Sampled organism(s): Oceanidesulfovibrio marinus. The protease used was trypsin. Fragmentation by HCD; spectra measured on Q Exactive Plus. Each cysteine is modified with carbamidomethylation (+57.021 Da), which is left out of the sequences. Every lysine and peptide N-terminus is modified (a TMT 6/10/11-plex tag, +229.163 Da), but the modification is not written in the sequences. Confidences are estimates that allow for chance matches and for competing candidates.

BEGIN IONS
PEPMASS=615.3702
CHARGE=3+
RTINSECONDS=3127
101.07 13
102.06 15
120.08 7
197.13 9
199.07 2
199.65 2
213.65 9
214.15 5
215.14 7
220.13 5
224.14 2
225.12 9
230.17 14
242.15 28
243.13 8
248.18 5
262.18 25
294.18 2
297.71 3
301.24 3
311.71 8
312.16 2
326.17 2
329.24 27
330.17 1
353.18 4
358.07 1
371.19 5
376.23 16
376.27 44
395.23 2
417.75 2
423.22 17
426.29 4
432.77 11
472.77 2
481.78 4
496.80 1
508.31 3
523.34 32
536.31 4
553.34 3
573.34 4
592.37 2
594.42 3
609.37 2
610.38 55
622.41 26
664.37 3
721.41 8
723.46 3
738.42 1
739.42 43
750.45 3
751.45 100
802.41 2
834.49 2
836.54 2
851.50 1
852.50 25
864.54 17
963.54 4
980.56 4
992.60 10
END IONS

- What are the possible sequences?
  VPPVEIQLESFK 99%

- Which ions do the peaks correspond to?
  751.45: b5, 610.38: y3, 376.27: y1, 739.42: y4, 523.34: b3, 242.15: int IQ, 329.24: b1, 622.41: b4, 852.50: y5, 262.18: y2++, 864.54: b6, 423.22: int PPVE, 102.06: imm(E), 230.17: intact tag, 101.07: imm(Q), 992.60: b7, 197.13: int PV, 225.12: int EI-H2O, 243.13: int EI, 721.41: y4-H2O, 215.14: int EI-CO, 120.08: imm(F), 371.19: int EIQ, 214.15: int IQ-CO, 353.18: int EIQ-H2O, 963.54: y6-NH3, 481.78: y6-H2O++, 426.29: b2, 536.31: int PPVEI, 980.56: y6, 723.46: a5, 301.24: a1, 664.37: int PPVEIQ, 594.42: a4, 836.54: a6, 326.17: int PVE, 834.49: y5-H2O, 417.75: y5-H2O++, 294.18: int PPV, 592.37: y3-H2O, 312.16: int LES-H2O, 330.17: int LES